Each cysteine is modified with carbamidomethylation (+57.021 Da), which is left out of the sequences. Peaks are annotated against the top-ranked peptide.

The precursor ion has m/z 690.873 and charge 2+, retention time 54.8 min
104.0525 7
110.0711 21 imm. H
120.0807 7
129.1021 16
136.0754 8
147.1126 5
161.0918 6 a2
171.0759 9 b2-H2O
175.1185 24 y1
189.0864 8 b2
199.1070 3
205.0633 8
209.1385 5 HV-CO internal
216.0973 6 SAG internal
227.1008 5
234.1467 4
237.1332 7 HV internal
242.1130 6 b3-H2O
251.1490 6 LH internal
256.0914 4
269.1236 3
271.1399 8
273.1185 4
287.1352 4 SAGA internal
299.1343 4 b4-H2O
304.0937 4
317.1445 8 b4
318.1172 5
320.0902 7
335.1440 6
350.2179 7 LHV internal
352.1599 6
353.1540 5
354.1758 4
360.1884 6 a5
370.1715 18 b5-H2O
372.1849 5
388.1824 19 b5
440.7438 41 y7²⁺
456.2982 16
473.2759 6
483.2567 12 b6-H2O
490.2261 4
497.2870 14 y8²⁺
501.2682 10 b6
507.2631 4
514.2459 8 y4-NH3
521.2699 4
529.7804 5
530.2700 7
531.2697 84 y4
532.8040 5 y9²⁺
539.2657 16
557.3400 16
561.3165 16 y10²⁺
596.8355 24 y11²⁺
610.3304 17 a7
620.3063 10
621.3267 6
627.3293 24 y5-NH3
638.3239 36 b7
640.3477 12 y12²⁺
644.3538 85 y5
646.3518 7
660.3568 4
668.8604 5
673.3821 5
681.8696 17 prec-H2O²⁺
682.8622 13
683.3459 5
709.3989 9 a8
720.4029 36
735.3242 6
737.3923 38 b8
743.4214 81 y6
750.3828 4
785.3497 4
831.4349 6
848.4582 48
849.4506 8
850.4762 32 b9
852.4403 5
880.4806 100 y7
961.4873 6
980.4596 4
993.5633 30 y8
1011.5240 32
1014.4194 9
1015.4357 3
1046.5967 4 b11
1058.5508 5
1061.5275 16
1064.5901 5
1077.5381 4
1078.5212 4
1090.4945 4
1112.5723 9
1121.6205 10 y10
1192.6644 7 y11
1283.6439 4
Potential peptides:
  TSAGALHVLPVCR: 99%
Modifications: only the fixed ones
Calculated mass: 1379.7344 Da
Intensity explained: 65%
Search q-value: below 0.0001
Residues the ladder does not order: P10-V11
Probable second peptide in the scan: VGNTYQYTPAIR [z=2] - b3 271.1399, b4 372.1849, y5 557.3400, y6 720.4029, y7 848.4582, y8 1011.5240, y9 1112.5723

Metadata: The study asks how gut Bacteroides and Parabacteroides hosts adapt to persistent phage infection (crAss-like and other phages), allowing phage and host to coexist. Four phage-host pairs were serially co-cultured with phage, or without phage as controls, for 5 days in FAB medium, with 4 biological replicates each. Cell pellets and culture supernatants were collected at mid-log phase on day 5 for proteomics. The digest was prepared with trypsin. Setup: Orbitrap Exploris 480, HCD.